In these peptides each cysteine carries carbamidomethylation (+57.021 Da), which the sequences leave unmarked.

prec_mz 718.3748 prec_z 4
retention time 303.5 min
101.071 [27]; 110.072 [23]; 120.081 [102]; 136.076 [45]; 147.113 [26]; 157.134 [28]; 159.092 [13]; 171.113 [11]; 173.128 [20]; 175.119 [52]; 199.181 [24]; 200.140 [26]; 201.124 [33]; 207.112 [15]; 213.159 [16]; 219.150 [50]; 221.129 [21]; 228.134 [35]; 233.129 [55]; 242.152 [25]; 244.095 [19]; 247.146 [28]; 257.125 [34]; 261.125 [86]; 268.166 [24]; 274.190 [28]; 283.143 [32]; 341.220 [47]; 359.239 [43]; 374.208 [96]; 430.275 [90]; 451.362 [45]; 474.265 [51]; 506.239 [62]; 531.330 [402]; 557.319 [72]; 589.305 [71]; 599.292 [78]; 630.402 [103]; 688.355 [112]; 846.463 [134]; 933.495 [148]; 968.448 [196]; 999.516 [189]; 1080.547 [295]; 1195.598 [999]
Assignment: GAQPYLINLIDSPGHVDFSSEVTAALR
Chance of being right: 90%
Not ruled out: none in contention
Monoisotopic mass: 2869.4610 Da
Precursor mass error: +3.2 ppm
Bonds covered: 10 of 26
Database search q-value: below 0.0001
Protein: Elongation factor 2, putative (BN1205_043820, B6KID3)
Protein positions: 88-114
Observed mass: 2869.470 Da
What each peak is:
101.07,a2
110.07,H immonium
120.08,F immonium
136.08,Y immonium
173.13,int VT-CO
175.12,y1
200.14,int IN-CO
201.12,int VT
228.13,int IN
233.13,int PY-CO
257.13,b3
261.13,int PY
341.22,int LIN
359.24,y3
374.21,int PYL
430.28,y4
506.24,int PGHVD
531.33,y5
589.31,y11-H2O++
630.40,y6
846.46,y8
933.50,y9
1080.55,y10
1195.60,y11

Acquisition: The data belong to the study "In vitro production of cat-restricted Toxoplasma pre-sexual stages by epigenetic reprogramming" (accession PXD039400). The study's record names Homo sapiens and Toxoplasma gondii RH. Sample conditions: strain: RH AP2XII-1 mAID / AP2XI-2 mAID; material: infected human foreskin fibroblast cells; genotype: AP2XII-1 and AP2XI-2 conditional double knockdown (auxin-inducible degron); treatment: indole-3-acetic acid (AP2 depletion); time: 48 h; medium: DMEM with 10% fetal bovine serum. Peptides were generated by digestion with trypsin. Instrument: Q Exactive HF.